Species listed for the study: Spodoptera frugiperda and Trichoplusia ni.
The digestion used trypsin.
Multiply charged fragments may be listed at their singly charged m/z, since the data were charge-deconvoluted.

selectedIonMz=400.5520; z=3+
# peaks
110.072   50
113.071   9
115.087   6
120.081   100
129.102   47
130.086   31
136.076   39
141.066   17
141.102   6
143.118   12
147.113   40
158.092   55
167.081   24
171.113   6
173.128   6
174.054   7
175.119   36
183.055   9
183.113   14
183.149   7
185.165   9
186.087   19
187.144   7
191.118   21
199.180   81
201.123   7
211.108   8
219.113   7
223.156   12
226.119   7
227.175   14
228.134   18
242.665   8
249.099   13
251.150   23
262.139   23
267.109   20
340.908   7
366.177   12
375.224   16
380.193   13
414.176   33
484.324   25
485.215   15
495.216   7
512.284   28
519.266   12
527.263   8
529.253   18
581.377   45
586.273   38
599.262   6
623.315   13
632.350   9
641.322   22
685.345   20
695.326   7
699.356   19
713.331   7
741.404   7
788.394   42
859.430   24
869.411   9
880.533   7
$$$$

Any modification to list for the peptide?
No reportable modification.

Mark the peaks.
147.113	y1 +K
262.139	y2 +D
375.224	y3 +I
512.284	y4 +H
641.322	y5 +E
788.394	y6 +F
859.430	y7 +A
227.175	b2 +LL
129.102	y1-H2O
130.086	y1-NH3
623.315	y5-H2O
199.180	a2
366.177	internal HID
380.193	internal EHI
414.176	internal FEH
485.215	internal AFEH
495.216	internal EHID
527.263	internal FEHI
110.072	imm(H)
120.081	imm(F)

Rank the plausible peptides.
1. LLNAFEHIDK (high)

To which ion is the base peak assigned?
The m/z 120.081 peak is imm(F), meaning the immonium ion of phenylalanine.

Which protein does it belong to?
Probable ATP-dependent RNA helicase spindle-E (LOC118275626, A0A9R0DEC3, Spodoptera frugiperda), residues 357 to 366 (shared; other genes: 1).

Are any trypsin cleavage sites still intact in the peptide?
Count: 0.